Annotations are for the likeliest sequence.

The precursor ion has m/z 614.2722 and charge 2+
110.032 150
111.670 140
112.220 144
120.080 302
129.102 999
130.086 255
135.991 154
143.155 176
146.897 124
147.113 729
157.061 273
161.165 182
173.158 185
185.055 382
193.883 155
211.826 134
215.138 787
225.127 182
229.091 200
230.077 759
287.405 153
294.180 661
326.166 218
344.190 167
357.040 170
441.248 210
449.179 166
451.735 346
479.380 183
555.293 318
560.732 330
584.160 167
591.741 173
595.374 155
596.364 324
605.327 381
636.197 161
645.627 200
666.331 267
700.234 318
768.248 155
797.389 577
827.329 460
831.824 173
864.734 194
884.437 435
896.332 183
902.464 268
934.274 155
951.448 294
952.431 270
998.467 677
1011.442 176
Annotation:
m/z 147.113: y1 +K
m/z 294.180: y2 +F
m/z 441.248: y3 +F
m/z 555.293: y4 +N
m/z 797.389: y6 +NQ
m/z 998.467: y8 +NS
m/z 230.077: b2 +NN(deam)
m/z 129.102: y1-H2O
m/z 130.086: y1-NH3
m/z 666.331: y5-NH3
m/z 120.080: imm(F)
Best match: NN(deam)NSNQNFFK, 60% or N(deam)NNSNQNFFK, 35%
Organism: Homo sapiens
Measured neutral mass: 1226.530 Da

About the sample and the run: Sample species: Homo sapiens. The enzyme used for digestion was trypsin. MS/MS fragmentation: HCD.